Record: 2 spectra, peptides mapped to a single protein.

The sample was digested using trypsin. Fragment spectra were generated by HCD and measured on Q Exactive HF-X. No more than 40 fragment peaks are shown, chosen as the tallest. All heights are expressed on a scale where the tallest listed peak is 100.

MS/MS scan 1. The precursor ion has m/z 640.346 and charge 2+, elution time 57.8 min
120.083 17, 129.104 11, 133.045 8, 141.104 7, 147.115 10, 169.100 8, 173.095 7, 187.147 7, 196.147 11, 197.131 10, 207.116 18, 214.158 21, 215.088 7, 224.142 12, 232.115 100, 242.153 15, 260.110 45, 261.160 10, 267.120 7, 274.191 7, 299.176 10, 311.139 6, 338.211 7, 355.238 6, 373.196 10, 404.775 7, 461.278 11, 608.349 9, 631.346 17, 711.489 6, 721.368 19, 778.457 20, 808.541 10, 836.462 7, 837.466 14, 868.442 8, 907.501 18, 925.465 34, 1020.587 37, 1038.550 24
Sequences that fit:
- C(+57.02)VLEGLFSLNK	confident, 99%
Peak labels: 147.115 -> y1; 261.160 -> y2; 461.278 -> y4; 608.349 -> y5; 778.457 -> y7; 907.501 -> y8; 1020.587 -> y9; 260.110 -> b2; 373.196 -> b3; 129.104 -> y1-H2O; 133.045 -> a1; 232.115 -> a2; 631.346 -> precursor-H2O^2; 120.083 -> Imm-F

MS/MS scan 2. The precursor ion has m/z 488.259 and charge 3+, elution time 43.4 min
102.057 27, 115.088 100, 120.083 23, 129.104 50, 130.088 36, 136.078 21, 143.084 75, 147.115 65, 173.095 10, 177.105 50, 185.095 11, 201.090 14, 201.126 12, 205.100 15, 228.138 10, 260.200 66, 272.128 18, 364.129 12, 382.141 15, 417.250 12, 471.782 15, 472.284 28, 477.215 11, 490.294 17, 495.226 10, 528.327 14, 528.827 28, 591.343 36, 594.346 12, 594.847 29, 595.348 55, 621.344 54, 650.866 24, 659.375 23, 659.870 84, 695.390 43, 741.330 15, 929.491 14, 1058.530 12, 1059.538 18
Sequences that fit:
- EDHIYTLTTELK	confident, 99%
Peak labels: 147.115 -> y1; 260.200 -> y2; 490.294 -> y4; 591.343 -> y5; 382.141 -> b3; 495.226 -> b4; 129.104 -> y1-H2O; 130.088 -> y1-NH3; 472.284 -> y4-H2O; 364.129 -> b3-H2O; 477.215 -> b4-H2O; 741.330 -> b6-H2O; 102.057 -> a1; 136.078 -> Imm-Y

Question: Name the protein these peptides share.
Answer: DNA repair protein RecN (recN, A0AAW8RAX9, Carnobacterium divergens).

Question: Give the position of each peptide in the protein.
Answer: CVLEGLFSLNK (62-72), EDHIYTLTTELK (342-353).

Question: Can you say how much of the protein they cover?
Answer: That is 23 of 567 residues, so 4%.